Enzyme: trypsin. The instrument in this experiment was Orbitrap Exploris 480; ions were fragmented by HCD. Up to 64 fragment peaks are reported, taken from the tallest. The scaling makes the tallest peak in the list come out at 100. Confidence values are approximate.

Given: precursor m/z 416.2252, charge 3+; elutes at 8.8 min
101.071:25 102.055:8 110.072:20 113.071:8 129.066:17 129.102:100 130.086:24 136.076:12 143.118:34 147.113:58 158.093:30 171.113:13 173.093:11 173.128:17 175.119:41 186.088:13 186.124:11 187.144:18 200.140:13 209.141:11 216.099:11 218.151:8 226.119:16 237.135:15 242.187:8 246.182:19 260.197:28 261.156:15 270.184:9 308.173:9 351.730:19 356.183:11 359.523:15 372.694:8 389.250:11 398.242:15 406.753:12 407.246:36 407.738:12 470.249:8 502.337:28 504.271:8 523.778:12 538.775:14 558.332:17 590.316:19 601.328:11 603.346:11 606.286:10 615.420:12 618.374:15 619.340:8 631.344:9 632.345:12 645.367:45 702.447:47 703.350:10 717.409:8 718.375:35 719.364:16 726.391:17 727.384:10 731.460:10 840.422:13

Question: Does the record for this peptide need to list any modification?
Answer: The answer is no.

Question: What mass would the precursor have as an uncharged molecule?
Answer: Applying (m/z − 1.00728) × 3 yields 1245.654 Da.

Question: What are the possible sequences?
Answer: AVHVHAEIENK (near certain)

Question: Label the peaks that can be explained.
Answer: 129.10 y1-H2O+; 147.11 y1+; 143.12 a2+; 130.09 y1-NH3+; 110.07 imm. H; 261.16 y2+; 359.52 y9+++; 538.78 y9++; 840.42 y7+; 171.11 b2+; 308.17 b3+; 372.69 b7++; 102.06 imm. E; 470.25 y8++